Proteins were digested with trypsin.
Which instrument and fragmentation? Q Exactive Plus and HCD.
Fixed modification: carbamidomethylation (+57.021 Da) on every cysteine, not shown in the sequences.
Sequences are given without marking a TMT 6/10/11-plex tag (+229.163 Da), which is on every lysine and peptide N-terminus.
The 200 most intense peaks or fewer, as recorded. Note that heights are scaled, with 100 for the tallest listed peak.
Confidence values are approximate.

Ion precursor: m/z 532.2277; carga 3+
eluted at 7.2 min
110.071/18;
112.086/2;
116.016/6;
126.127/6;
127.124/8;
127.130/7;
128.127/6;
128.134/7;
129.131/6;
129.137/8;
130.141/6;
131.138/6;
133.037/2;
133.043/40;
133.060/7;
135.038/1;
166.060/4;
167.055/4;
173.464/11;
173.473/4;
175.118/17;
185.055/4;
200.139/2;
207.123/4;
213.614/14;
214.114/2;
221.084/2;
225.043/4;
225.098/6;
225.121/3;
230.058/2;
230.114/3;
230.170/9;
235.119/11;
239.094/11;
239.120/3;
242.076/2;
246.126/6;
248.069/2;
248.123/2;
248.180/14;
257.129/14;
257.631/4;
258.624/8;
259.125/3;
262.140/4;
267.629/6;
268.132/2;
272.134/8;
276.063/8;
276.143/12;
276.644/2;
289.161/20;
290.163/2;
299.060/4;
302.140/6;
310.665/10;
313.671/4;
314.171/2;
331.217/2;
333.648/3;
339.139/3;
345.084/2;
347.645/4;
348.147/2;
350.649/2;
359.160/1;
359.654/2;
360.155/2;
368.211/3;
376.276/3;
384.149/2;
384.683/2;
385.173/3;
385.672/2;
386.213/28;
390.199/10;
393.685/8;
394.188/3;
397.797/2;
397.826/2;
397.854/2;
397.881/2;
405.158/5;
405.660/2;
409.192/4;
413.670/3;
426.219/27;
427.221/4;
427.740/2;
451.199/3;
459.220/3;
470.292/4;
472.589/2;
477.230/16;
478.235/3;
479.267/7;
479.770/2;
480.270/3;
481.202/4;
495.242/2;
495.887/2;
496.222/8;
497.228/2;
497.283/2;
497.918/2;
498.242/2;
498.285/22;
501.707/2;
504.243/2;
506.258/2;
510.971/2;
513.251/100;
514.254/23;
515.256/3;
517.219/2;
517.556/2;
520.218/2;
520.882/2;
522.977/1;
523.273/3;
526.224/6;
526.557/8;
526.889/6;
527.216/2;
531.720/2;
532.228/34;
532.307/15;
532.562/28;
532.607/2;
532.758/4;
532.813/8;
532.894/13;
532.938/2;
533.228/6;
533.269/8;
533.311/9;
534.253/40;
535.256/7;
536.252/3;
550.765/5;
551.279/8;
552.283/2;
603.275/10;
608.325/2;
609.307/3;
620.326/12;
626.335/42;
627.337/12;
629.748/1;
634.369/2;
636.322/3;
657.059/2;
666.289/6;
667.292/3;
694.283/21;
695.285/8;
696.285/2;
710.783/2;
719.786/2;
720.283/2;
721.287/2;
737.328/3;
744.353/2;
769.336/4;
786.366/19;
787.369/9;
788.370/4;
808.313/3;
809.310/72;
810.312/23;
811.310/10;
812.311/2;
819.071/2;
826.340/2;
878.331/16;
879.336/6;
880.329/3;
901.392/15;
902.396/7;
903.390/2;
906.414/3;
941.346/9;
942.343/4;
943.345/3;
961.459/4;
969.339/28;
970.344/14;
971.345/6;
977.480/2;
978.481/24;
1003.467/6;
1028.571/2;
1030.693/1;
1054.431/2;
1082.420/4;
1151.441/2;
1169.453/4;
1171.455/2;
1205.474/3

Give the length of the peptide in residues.
Number of residues: 11.

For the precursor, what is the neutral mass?
Taking the proton mass 1.00728 off the m/z and then multiplying by 3 gives 1593.661 Da.

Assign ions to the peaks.
y1 = 175.118 | y2 = 289.161 | y3 = 426.219 | y3(2+) = 213.614 | y4 = 513.251 | y4(2+) = 257.129 | y5 = 626.335 | y5(2+) = 313.671 | y6 = 786.366 | y6(2+) = 393.685 | y7 = 901.392 | y7(2+) = 451.199 | y10 = 1205.474 | b1 = 390.199 | b2 = 477.230 | b3 = 534.253 | b4 = 694.283 | b5 = 809.310 | b6 = 969.339 | b7 = 1082.420 | b8 = 1169.453 | b10(2+) = 710.783 | y2-17 = 272.134 | y3-17 = 409.192 | y4-18 = 495.242 | y4-17 = 496.222 | y4-18(2+) = 248.123 | y5-18 = 608.325 | y5-17 = 609.307 | y6-17 = 769.336 | y6-18(2+) = 384.683 | y6-17(2+) = 385.173 | b2-18 = 459.220 | b8-18 = 1151.441 | a3 = 506.258 | a4 = 666.289 | a6 = 941.346 | a7 = 1054.431 | prec-18(3+) = 526.224 | prec-17(3+) = 526.557 | prec(3+) = 532.228 | int(SH) = 225.098 | int(CD-28) = 248.069 | int(CD) = 276.063 | int(SHN) = 339.139 | imm(H) = 110.071 | imm(R-17) = 112.086 | imm(C(cam)) = 133.043 | cleaved tag = 230.170 | reporter = 126.127 | reporter = 127.124 | reporter = 127.130 | reporter = 128.127 | reporter = 128.134 | reporter = 129.131 | reporter = 129.137 | reporter = 130.141 | reporter = 131.138 | y3(2+) M+1 = 214.114 | y4(2+) M+1 = 257.631 | y2 M+1 = 290.163 | y5(2+) M+1 = 314.171 | y6-17(2+) M+1 = 385.672 | y6(2+) M+1 = 394.188 | y3 M+1 = 427.221 | b2 M+1 = 478.235 | y4-17 M+1 = 497.228 | y4 M+1 = 514.254 | y4 M+2 = 515.256 | prec-17(3+) M+1 = 526.889 | prec(3+) M+1 = 532.562 | b3 M+1 = 535.256 | y5 M+1 = 627.337 | a4 M+1 = 667.292 | b4 M+1 = 695.285 | b4 M+2 = 696.285 | y6 M+1 = 787.369 | y6 M+2 = 788.370 | b5 M+1 = 810.312 | b5 M+2 = 811.310 | b5 M+3 = 812.311 | y7 M+1 = 902.396 | a6 M+1 = 942.343 | a6 M+2 = 943.345 | b6 M+1 = 970.344 | b6 M+2 = 971.345

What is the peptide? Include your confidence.
CSGCDCLSHNR
P(correct): 99%

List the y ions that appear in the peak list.
y1, y2, y3, y4, y5, y6, y7 and y10.

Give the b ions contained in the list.
b1, b2, b3, b4, b5, b6, b7, b8 and b10.

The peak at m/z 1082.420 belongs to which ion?
The peak at m/z 1082.420 belongs to b7, i.e. the first 7 residues (CSGCDCL), charge 1+.

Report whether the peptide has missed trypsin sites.
Zero.